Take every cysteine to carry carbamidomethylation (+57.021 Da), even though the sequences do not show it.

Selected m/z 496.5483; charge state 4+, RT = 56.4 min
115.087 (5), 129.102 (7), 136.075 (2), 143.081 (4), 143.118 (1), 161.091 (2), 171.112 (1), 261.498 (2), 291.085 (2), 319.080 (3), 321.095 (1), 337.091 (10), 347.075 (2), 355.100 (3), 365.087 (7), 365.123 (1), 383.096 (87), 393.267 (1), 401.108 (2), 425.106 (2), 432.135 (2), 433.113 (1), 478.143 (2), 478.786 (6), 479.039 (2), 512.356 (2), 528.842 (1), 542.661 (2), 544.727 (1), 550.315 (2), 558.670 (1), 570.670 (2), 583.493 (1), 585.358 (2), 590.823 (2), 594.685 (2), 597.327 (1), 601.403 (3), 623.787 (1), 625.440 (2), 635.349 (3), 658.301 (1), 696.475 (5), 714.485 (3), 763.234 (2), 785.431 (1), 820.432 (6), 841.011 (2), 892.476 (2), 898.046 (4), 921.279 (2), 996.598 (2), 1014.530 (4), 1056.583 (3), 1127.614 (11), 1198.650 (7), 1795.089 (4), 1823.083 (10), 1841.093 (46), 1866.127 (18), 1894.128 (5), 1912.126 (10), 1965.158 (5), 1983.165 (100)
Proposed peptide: AASKERNGLSLAALKKALAA - very high
Monoisotopic mass: 1982.1637 Da
Precursor error: +0.2 ppm
Bond coverage: 13 of 19
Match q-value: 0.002
Protein's organism: Homo sapiens
Labelled peaks: 115.09 a2; 143.08 b2; 161.09 y2; 393.27 y8 2+; 478.79 y19 4+; 479.04 y19 4+ 13C; 528.84 y11 2+; 542.66 y16 3+; 570.67 b17 3+; 585.36 y17 3+; 590.82 b12-H2O 2+; 601.40 y6; 635.35 b13 2+; 714.49 y7; 1014.53 b10; 1127.61 b11; 1198.65 b12; 1795.09 a18; 1823.08 b18; 1841.09 y18; 1866.13 a19; 1894.13 b19; 1912.13 y19; 1983.17 parent

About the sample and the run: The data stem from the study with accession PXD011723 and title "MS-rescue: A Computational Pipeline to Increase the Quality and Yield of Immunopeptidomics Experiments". The material is from Homo sapiens. Sample conditions: strain: Jurkat; material: cells; health: T-cell acute lymphoblastic leukemia; treatment: lysis with sodium deoxycholate; dose: 0.25% (w/v); extract: HLA class I immunoprecipitation (W6/32); fraction: pooled odd fractions. Keep in mind that nobody digested this sample with a protease before measuring it. The mass spectrometer was Orbitrap Fusion Lumos.